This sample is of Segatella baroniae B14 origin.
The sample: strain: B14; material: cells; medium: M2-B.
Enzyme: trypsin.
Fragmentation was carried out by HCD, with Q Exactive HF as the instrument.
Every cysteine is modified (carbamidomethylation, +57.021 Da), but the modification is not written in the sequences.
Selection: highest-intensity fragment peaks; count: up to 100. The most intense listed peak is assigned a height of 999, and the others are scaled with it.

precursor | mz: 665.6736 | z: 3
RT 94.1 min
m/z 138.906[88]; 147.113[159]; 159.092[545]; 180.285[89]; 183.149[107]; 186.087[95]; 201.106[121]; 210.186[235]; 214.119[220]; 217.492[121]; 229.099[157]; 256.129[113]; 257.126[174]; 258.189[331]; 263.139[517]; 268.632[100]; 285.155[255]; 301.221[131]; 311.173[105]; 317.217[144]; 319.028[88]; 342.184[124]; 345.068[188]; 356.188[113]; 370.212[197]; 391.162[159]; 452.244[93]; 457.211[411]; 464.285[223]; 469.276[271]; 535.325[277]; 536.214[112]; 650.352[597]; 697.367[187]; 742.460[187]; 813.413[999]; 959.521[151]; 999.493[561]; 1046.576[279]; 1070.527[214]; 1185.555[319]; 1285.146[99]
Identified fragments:
* 813.413 = y7
* 650.352 = y6
* 999.493 = y8
* 159.092 = W immonium
* 457.211 = int. PMID
* 1185.555 = y10
* 535.325 = y5
* 469.276 = b5
* 285.155 = b3
* 464.285 = y4
* 214.119 = b2
* 1070.527 = y9
* 697.367 = b7
* 257.126 = int. NAA
* 391.162 = int. DAFG
* 147.113 = y1
* 229.099 = int. PM
* 317.217 = y3
* 342.184 = int. LPM
* 201.106 = int. PM-CO
* 356.188 = b4
* 536.214 = int. DAWY
* 186.087 = int. NA
* 452.244 = b5-NH3
Call: VNAALPMIDAWYDAFGIK
Probability correct: 0.99
Elemental formula: C94H139N21O25S
Calculated monoisotopic mass: 1993.9972 Da
Mass error: +0.9 ppm
Matched intensity: 68%
Cleavages seen: 14 of 17
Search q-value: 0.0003
Organism: Segatella baroniae
Measured neutral mass: 1993.999 Da
Residues the ladder does not order: V1-N2, P6-M7, G16-I17